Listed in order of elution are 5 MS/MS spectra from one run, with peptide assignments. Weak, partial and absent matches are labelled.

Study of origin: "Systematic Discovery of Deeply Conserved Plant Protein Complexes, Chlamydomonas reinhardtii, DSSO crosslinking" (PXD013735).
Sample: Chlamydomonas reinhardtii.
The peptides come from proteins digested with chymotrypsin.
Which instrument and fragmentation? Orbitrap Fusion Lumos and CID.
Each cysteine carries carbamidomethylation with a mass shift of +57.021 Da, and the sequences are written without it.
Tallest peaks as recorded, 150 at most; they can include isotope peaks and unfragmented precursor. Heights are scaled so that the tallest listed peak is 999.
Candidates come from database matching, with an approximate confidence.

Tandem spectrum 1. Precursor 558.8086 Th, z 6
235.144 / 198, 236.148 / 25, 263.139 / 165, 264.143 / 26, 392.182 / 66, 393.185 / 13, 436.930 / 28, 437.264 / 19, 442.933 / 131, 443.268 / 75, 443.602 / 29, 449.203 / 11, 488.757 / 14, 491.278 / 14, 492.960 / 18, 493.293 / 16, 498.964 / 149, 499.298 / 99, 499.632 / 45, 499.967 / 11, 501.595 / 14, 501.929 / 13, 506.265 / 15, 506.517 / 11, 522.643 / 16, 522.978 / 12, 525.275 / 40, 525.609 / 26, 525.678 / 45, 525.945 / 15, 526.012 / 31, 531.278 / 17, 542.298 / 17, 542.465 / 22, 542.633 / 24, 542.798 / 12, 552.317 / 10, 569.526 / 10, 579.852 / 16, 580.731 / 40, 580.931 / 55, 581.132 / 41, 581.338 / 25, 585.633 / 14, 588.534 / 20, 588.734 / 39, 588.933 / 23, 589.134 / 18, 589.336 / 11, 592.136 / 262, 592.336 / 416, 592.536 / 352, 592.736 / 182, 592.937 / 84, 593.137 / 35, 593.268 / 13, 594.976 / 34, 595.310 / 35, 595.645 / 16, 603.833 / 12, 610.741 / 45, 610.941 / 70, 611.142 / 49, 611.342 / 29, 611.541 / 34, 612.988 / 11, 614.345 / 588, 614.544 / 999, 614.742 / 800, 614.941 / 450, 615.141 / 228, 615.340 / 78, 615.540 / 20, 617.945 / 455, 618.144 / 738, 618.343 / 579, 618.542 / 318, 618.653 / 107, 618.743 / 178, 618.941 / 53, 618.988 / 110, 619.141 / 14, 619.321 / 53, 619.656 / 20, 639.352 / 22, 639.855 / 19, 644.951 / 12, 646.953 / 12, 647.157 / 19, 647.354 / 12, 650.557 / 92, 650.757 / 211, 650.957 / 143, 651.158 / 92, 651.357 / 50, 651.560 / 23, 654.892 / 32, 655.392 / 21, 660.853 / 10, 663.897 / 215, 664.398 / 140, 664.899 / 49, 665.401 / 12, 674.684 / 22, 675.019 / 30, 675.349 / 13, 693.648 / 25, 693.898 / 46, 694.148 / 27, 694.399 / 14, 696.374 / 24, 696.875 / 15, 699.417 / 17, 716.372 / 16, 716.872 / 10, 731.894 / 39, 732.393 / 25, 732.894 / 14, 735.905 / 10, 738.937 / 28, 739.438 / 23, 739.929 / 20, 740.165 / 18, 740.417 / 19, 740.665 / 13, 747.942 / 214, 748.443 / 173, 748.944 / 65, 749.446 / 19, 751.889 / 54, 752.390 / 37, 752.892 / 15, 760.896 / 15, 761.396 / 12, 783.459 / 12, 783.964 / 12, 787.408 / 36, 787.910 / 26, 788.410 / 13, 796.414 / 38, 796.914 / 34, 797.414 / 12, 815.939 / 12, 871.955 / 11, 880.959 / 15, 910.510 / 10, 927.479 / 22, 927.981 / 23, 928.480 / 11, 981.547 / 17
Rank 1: VYEGGAPAGAPKKSGGAAAAAAPAPAAEAGGKGKKGKK
How sure: low, 60%
Runners-up: none of these - low, 40%
Fragment matches: 235.144 a2, 236.148 a2 M+1, 263.139 b2, 264.143 b2 M+1, 392.182 b3, 393.185 b3 M+1, 442.933 y14^3, 443.268 y14^3 M+1, 443.602 y14^3 M+2, 449.203 b4, 498.964 y16^3, 499.298 y16^3 M+1, 499.632 y16^3 M+2, 499.967 y16^3 M+3, 522.643 y17^3, 522.978 y17^3 M+1, 542.298 y37^6, 542.465 y37^6 M+1, 542.633 y37^6 M+2, 542.798 y37^6 M+3, 579.852 y12^2, 594.976 b21^3, 595.310 b21^3 M+1, 595.645 b21^3 M+2, 654.892 y14-18^2, 655.392 y14-18^2 M+1, 663.897 y14^2, 664.398 y14^2 M+1, 664.899 y14^2 M+2, 665.401 y14^2 M+3, 674.684 b24^3, 675.019 b24^3 M+1, 675.349 b24^3 M+2, 699.417 y15^2, 738.937 y16-18^2, 739.438 y16-18^2 M+1, 747.942 y16^2, 748.443 y16^2 M+1, 748.944 y16^2 M+2, 749.446 y16^2 M+3, 783.459 y17^2, 783.964 y17^2 M+1, 927.479 b22^2, 927.981 b22^2 M+1, 928.480 b22^2 M+2

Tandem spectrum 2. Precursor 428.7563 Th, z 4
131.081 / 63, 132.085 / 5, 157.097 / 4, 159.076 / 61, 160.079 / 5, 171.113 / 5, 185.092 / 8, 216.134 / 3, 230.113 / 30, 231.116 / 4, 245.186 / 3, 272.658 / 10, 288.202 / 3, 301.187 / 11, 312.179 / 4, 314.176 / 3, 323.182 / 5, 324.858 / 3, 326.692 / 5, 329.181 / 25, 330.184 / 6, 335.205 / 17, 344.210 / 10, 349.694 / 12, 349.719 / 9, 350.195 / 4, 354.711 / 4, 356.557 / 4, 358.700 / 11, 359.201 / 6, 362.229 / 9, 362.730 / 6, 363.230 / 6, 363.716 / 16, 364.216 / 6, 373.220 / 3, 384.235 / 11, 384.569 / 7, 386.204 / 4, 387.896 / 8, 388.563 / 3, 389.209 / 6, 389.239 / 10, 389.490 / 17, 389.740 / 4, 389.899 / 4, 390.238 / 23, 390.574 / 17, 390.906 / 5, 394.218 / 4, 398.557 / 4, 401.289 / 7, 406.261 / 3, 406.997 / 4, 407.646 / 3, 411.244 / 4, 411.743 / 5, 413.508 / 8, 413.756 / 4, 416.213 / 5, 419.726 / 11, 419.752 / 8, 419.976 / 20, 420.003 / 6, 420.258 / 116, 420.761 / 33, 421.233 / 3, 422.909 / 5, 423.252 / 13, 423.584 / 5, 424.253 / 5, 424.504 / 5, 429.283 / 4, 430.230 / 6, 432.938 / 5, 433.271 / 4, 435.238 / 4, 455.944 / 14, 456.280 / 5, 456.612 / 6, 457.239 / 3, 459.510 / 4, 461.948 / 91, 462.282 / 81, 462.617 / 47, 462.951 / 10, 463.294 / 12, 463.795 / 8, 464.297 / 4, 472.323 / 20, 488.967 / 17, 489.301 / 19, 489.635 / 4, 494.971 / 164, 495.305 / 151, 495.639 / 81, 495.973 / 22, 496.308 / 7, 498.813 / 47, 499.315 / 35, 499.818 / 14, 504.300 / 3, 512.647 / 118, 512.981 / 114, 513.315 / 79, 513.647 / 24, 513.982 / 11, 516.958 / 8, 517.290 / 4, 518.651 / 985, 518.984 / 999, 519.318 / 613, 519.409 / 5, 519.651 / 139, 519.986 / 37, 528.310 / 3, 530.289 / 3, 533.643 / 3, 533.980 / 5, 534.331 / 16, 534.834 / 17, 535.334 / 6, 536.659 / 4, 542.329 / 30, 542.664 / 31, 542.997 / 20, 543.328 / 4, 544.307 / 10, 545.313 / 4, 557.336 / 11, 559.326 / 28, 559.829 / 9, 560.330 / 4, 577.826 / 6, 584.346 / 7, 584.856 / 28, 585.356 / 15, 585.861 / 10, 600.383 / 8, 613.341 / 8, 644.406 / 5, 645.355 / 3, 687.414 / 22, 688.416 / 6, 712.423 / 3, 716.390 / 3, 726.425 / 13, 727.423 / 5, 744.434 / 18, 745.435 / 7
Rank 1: SAAVSKTAAAPIERVKL
How sure: high, 99%
Fragment matches: 131.081 a2, 132.085 a2 M+1, 159.076 b2, 160.079 b2 M+1, 171.113 int(AV), 216.134 int(SK), 230.113 b3, 231.116 b3 M+1, 272.658 b6^2, 301.187 a4, 314.176 b7-18^2, 323.182 b7^2, 329.181 b4, 330.184 b4 M+1, 349.694 b8-18^2, 350.195 b8-18^2 M+1, 356.557 y10^3, 358.700 b8^2, 359.201 b8^2 M+1, 389.239 y15^4, 389.490 y15^4 M+1, 389.740 y15^4 M+2, 390.238 y11^3, 390.574 y11^3 M+1, 390.906 y11^3 M+2, 394.218 b9^2, 406.997 y16^4, 416.213 b5, 424.504 parent-17^4, 432.938 y12^3, 433.271 y12^3 M+1, 461.948 y13^3, 462.282 y13^3 M+1, 462.617 y13^3 M+2, 462.951 y13^3 M+3, 463.294 y8^2, 463.795 y8^2 M+1, 464.297 y8^2 M+2, 494.971 y14^3, 495.305 y14^3 M+1, 495.639 y14^3 M+2, 495.973 y14^3 M+3, 498.813 y9^2, 499.315 y9^2 M+1, 499.818 y9^2 M+2, 513.315 int(ERVK), 518.651 y15^3, 518.984 y15^3 M+1, 519.318 y15^3 M+2, 519.651 y15^3 M+3, 534.331 y10^2, 534.834 y10^2 M+1, 535.334 y10^2 M+2, 542.329 y16^3, 542.664 y16^3 M+1, 542.997 y16^3 M+2, 543.328 y16^3 M+3, 544.307 b6, 545.313 b6 M+1, 584.856 y11^2, 585.356 y11^2 M+1, 585.861 y11^2 M+2, 644.406 y5, 645.355 b7, 716.390 b8

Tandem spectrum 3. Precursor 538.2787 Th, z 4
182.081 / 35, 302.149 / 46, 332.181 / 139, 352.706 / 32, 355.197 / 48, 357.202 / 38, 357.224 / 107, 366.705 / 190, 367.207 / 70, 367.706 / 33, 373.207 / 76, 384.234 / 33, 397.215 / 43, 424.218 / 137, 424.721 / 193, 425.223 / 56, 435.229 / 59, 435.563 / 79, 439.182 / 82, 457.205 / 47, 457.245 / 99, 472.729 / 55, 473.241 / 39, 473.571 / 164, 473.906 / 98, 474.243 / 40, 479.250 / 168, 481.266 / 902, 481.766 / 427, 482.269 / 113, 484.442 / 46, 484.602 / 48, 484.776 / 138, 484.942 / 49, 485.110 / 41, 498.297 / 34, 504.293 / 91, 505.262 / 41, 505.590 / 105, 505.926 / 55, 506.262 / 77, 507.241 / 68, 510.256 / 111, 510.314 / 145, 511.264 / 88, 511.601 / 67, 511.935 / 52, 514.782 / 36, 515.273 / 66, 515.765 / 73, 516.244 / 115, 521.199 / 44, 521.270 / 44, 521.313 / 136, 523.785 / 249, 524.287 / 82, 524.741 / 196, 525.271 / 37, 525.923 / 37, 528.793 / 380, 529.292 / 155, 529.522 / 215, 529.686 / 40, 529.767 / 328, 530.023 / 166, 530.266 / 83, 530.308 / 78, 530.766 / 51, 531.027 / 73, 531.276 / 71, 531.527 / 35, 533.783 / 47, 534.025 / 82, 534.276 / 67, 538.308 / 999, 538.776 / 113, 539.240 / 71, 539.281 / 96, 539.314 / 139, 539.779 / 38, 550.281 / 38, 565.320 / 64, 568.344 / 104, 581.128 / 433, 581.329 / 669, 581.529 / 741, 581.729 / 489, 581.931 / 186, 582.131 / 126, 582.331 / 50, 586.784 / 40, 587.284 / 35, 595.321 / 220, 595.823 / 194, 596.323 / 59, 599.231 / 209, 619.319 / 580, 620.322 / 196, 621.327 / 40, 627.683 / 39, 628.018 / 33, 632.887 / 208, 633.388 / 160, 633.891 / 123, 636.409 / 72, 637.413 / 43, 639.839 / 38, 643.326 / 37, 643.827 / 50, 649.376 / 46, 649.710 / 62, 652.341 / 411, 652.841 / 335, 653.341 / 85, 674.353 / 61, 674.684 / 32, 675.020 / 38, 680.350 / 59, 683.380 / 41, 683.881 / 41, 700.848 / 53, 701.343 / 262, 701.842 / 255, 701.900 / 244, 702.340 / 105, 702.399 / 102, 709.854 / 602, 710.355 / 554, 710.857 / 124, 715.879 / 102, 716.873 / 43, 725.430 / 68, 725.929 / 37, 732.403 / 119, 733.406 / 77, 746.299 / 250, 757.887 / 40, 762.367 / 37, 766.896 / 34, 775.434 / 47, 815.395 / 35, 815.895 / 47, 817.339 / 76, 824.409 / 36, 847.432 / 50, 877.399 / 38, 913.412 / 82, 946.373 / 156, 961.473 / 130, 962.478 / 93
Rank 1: RSIFDIDNIDIGPERRAY
How sure: high, 99%
Fragment matches: 182.081 y1, 357.224 b3, 366.705 b6^2, 367.207 b6^2 M+1, 367.706 b6^2 M+2, 397.215 y10^3, 424.218 b7^2, 424.721 y7^2, 425.223 y7^2 M+1, 435.229 y11^3, 435.563 y11^3 M+1, 472.729 b8-17^2, 473.571 y12^3, 473.906 y12^3 M+1, 474.243 y12^3 M+2, 481.266 y8^2, 481.766 y8^2 M+1, 482.269 y8^2 M+2, 504.293 b4, 529.767 y9-18^2, 530.266 y9-18^2 M+1, 530.766 y9-18^2 M+2, 533.783 parent-18^4, 534.025 parent-17^4, 534.276 parent-17^4 M+1, 565.320 y4, 586.784 b10-17^2, 587.284 b10-17^2 M+1, 595.321 y10^2, 595.823 y10^2 M+1, 596.323 y10^2 M+2, 619.319 b5, 620.322 b5 M+1, 621.327 b5 M+2, 643.326 b11-17^2, 643.827 y11-17^2, 652.341 y11^2, 652.841 y11^2 M+1, 653.341 y11^2 M+2, 680.350 b12^2, 700.848 y12-18^2, 701.343 y12-17^2, 701.842 y12-17^2 M+1, 702.340 y12-17^2 M+2, 709.854 y12^2, 710.355 y12^2 M+1, 710.857 y12^2 M+2, 732.403 b6, 733.406 b6 M+1, 757.887 y13-17^2, 815.395 y14-17^2, 815.895 y14-17^2 M+1, 847.432 b7, 961.473 b8, 962.478 b8 M+1

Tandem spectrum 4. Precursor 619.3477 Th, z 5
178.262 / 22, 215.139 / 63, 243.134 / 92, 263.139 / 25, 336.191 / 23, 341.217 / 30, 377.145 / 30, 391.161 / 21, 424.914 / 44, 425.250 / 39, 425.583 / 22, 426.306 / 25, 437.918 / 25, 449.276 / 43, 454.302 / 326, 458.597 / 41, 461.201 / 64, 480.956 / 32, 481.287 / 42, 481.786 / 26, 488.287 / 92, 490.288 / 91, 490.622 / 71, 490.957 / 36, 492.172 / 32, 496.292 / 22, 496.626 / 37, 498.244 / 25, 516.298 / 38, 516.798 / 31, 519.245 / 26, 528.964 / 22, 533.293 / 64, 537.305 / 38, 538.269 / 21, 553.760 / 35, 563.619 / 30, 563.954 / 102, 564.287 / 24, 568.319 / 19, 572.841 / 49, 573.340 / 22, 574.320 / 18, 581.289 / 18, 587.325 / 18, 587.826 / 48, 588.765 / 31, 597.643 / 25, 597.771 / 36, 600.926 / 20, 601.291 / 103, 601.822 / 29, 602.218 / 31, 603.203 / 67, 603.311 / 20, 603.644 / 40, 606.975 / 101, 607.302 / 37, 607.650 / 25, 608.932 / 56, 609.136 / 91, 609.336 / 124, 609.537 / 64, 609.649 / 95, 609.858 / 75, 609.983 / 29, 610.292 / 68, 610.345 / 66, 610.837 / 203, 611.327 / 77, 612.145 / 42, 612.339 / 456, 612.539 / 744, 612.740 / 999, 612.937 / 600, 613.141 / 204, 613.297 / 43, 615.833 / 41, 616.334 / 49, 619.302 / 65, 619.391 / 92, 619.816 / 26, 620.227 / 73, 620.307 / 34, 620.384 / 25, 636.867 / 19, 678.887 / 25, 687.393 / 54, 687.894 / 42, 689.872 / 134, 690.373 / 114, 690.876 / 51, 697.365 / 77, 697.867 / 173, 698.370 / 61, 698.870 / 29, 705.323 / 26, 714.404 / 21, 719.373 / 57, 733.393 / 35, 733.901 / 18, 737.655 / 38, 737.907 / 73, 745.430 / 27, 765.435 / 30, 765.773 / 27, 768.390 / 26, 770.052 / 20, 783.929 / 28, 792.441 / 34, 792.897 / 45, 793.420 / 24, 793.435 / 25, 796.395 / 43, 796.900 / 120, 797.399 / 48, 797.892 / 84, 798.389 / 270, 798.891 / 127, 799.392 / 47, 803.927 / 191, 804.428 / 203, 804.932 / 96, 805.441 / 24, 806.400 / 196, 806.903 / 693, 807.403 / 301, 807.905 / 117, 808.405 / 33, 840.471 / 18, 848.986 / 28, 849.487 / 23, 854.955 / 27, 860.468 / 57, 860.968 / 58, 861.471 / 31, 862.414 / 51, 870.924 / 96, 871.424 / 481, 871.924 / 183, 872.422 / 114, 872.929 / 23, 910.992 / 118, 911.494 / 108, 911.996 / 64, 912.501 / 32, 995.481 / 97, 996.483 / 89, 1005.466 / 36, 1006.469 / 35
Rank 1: KIVKDFTAQIQTLDIPGEVKKGYSPIGF
How sure: fairly high, 90%
Fragment matches: 336.191 y3, 424.914 b11^3, 425.250 b11^3 M+1, 425.583 b11^3 M+2, 458.597 b12^3, 496.292 b13^3, 496.626 b13^3 M+1, 516.298 b9^2, 516.798 b9^2 M+1, 572.841 b10^2, 573.340 b10^2 M+1, 636.867 b11^2, 687.393 b12^2, 687.894 b12^2 M+1, 689.872 y13^2, 690.373 y13^2 M+1, 690.876 y13^2 M+2, 737.907 y14-17^2, 792.441 b14-18^2, 803.927 y15^2, 804.428 y15^2 M+1, 804.932 y15^2 M+2, 848.986 b15-18^2, 849.487 b15-18^2 M+1, 860.468 y16^2, 860.968 y16^2 M+1, 861.471 y16^2 M+2, 910.992 y17^2, 911.494 y17^2 M+1, 911.996 y17^2 M+2, 912.501 y17^2 M+3

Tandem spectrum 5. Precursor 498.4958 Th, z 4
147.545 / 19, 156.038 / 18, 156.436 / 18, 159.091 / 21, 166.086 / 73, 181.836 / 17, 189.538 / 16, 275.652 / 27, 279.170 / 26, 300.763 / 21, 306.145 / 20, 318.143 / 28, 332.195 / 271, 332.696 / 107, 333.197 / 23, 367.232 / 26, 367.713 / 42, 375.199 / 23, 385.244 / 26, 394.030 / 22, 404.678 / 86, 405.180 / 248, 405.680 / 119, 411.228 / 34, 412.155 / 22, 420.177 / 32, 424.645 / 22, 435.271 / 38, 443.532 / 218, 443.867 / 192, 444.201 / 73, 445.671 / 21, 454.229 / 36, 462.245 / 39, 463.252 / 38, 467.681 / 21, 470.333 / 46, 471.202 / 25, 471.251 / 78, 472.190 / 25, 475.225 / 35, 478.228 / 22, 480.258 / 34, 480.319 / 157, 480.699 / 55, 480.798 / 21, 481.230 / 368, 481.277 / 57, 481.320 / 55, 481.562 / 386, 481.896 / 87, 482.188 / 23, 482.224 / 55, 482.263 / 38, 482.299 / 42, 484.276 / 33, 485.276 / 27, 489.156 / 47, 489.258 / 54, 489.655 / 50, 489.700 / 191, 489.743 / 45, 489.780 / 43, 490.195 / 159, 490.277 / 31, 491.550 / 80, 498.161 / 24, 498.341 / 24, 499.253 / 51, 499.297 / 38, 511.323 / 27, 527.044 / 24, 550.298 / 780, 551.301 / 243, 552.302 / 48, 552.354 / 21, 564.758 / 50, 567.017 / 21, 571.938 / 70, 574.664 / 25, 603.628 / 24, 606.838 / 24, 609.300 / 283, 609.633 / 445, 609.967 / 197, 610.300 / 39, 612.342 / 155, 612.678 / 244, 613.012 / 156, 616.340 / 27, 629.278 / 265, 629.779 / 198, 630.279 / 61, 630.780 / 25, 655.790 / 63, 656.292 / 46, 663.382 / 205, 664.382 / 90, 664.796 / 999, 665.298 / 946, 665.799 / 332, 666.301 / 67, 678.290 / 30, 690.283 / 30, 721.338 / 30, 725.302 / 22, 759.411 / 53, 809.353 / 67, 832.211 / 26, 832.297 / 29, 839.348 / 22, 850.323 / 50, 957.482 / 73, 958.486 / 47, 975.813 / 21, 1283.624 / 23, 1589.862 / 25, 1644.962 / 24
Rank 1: RYGDEQHLEEALDRIF
How sure: fairly high, 90%
Fragment matches: 166.086 y1, 275.652 y4^2, 279.170 y2, 332.195 y5^2, 332.696 y5^2 M+1, 333.197 y5^2 M+2, 367.713 y6^2, 435.271 y3, 443.532 b11^3, 443.867 b11^3 M+1, 444.201 b11^3 M+2, 481.230 b12^3, 481.562 b12^3 M+1, 481.896 b12^3 M+2, 550.298 y4, 551.301 y4 M+1, 552.302 y4 M+2, 564.758 b9^2, 609.300 b15^3, 609.633 b15^3 M+1, 609.967 b15^3 M+2, 610.300 b15^3 M+3, 629.278 b10^2, 629.779 b10^2 M+1, 630.279 b10^2 M+2, 630.780 b10^2 M+3, 655.790 b11-18^2, 656.292 b11-18^2 M+1, 663.382 y5, 664.382 y5 M+1, 664.796 b11^2, 665.298 b11^2 M+1, 665.799 b11^2 M+2, 666.301 b11^2 M+3, 721.338 b12^2